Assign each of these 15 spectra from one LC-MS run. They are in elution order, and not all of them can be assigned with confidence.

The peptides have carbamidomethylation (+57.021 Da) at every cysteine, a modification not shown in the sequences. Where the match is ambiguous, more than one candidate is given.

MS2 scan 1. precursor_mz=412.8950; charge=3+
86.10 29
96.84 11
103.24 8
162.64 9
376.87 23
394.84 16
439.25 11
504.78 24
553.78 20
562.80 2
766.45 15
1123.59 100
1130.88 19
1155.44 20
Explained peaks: 766.45: y(6); 504.78: y(8)^2 +NQ; 1123.59: y(9) +D; 439.25: y(7)-NH3^2; 553.78: y(9)-NH3^2; 86.10: imm(L/I)
Match: LDNQATKYRK (prob. 75%); alternatively another sequence or form (prob. 25%)

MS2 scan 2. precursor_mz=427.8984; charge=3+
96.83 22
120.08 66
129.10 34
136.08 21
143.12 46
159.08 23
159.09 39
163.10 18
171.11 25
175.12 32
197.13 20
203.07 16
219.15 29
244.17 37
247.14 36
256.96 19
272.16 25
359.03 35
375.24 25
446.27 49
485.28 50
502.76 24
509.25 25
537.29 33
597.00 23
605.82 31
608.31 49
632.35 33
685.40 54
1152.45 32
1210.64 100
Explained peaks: 175.12: y(1) +R; 375.24: y(3) +SL; 446.27: y(4) +A; 632.35: y(5) +W; 537.29: y(9)^2; 1210.64: y(10) +H; 605.82: y(10)^2; 272.16: int ASL; 159.09: imm(W)
Match: AHRVGEWASLR (prob. 90%)
Theoretical neutral mass: 1280.6738 Da; Precursor mass error: -0.3 ppm; Explained intensity: 34%

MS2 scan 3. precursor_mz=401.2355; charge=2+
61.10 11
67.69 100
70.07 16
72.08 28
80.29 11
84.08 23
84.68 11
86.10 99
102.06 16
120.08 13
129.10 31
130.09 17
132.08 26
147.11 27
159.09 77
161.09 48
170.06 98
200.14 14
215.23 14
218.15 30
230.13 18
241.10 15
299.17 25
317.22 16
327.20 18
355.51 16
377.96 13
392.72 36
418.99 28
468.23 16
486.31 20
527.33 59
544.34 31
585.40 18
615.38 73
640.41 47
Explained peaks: 147.11: y(1) +K; 218.15: y(2) +A; 317.22: y(3) +V; 544.34: y(5) +NI; 615.38: y(6) +A; 129.10: y(1)-H2O; 130.09: y(1)-NH3; 200.14: y(2)-H2O; 468.23: b(4)-NH3; 230.13: a(2); 392.72: parent-NH3^2; 299.17: int ANI; 327.20: int NIV; 72.08: imm(V); 84.08: imm(K-NH3); 86.10: imm(L/I); 159.09: imm(W)
Match: WANIVAK (prob. 90%)
Theoretical neutral mass: 800.4545 Da; Precursor mass error: +2.5 ppm; Explained intensity: 50%

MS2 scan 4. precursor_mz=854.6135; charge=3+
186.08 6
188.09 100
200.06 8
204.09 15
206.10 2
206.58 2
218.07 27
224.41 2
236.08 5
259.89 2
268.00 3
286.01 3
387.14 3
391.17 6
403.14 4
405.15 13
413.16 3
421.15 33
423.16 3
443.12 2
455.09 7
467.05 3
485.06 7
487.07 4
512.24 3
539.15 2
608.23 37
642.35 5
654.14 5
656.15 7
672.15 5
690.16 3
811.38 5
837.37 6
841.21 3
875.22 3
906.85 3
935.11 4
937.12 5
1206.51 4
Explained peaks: none made
Match: unassigned

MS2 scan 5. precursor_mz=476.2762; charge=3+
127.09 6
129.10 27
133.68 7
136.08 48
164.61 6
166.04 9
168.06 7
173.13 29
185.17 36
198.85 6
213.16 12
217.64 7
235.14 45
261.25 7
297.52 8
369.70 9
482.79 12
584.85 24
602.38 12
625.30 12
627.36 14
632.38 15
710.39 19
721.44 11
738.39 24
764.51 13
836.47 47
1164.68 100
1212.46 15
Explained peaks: 721.44: y(6); 836.47: y(7) +D; 482.79: y(8)^2 +K; 1164.68: y(10) +SL; 632.38: y(11)^2 +V; 129.10: y(1)-H2O; 235.14: a(2); 136.08: imm(Y)
Match: YVSLKDTIRGFK (prob. 85%); alternatively another sequence or form (prob. 15%)
Theoretical neutral mass: 1425.7980 Da; Precursor mass error: +6.1 ppm; Explained intensity: 52%

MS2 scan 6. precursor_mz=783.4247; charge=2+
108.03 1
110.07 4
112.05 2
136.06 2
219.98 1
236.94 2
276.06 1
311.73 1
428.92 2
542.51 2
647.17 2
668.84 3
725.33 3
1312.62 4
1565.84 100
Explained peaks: none made
Match: none found

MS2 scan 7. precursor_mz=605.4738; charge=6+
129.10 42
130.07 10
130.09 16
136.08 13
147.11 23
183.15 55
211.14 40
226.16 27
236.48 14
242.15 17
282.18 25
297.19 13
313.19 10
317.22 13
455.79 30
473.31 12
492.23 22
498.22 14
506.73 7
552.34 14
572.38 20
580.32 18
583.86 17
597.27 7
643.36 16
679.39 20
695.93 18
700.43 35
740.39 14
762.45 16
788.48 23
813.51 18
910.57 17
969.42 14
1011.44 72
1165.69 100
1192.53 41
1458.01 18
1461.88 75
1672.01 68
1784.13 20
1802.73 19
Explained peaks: none made
Match: not identified

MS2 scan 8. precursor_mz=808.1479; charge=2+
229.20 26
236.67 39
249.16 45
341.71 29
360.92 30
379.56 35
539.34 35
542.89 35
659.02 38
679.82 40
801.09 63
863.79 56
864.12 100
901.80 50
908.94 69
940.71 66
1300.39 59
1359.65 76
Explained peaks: none made
Match: none found

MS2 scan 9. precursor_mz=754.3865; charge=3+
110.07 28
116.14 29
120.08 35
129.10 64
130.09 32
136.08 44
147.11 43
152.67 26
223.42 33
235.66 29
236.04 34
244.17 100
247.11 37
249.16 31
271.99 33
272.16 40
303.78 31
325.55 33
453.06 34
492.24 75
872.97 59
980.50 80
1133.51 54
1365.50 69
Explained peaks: none made
Match: not identified

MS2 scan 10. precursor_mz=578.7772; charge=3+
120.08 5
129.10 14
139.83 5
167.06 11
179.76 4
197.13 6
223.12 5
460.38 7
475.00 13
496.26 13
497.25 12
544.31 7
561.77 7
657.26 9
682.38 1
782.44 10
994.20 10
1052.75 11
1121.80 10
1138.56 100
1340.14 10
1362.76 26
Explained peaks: none made
Match: not identified

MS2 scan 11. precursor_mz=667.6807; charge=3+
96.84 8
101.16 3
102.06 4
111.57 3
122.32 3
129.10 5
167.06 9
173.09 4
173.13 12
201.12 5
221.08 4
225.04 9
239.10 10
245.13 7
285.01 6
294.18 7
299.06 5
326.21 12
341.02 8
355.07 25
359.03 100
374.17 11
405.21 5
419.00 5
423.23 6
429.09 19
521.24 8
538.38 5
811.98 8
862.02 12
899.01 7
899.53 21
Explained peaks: none made
Match: unassigned

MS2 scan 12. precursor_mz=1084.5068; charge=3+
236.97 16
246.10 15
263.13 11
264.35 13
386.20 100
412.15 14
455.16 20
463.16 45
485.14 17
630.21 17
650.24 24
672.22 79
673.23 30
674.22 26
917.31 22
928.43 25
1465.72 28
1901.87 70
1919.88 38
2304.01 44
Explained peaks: none made
Match: none found

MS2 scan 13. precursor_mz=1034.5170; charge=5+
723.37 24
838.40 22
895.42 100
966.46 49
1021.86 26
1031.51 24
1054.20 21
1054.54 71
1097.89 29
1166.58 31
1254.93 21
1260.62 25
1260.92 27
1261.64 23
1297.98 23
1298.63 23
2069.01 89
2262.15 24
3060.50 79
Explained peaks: none made
Match: none found

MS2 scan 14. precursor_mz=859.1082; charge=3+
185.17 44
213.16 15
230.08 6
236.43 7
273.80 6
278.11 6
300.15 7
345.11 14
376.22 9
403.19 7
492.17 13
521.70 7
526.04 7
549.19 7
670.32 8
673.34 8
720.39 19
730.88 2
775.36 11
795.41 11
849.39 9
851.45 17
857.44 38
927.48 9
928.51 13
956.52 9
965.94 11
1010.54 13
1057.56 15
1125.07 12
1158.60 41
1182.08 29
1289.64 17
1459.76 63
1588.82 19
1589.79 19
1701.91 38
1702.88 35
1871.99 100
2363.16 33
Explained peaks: 376.22: y(3) +TQK; 720.39: y(7); 857.44: y(8) +H; 956.52: y(9) +V; 1057.56: y(10) +T; 1158.60: y(11) +T; 1289.64: y(12) +M; 1459.76: y(14) +GL; 1588.82: y(15) +E; 1701.91: y(16) +I; 851.45: y(16)^2; 1871.99: y(18) +GI; 213.16: b(2) +VI; 927.48: y(18)-H2O^2; 185.17: a(2); 230.08: int ND; 300.15: int IEG
Match: VINDNFGIIEGLMTTVHATTATQK via the M+1 peak (prob. 90%)
Theoretical neutral mass: 2573.3159 Da; Explained intensity: 62%

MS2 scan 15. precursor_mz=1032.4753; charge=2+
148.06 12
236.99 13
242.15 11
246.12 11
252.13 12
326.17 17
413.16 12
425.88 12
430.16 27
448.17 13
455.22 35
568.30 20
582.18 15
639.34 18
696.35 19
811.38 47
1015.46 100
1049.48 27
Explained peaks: 148.06: y(1) +E; 448.17: y(4) +QDG; 1015.46: y(9); 1049.48: b(9); 430.16: y(4)-H2O; 242.15: int IQ; 326.17: int PVE; 455.22: int PVEE; 568.30: int PVEEI
Match: LDSWFSELAPVEEIQDGE (prob. 60%); alternatively another sequence or form (prob. 40%)

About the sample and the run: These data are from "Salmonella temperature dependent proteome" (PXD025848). The sample comes from Salmonella enterica subsp. enterica serovar Typhimurium str. 14028S. The study examines how Salmonella Typhimurium adapts its proteome to growth outside the host, combining nutrient-rich (LB) or minimal (PCN) medium with growth temperatures from 8 °C to 37 °C. Whole-cell lysates of wild-type cultures at late-log phase were analysed by label-free quantification, with three biological replicates per condition. Each lower temperature was compared with 37 °C in the same medium. Recorded for this sample: strain: 14028s (NCTC 12023); genotype: wild type; material: whole cell lysate; treatment: growth temperature 20 °C; medium: LB medium. enzyme=trypsin. What were the spectra measured on? Q Exactive.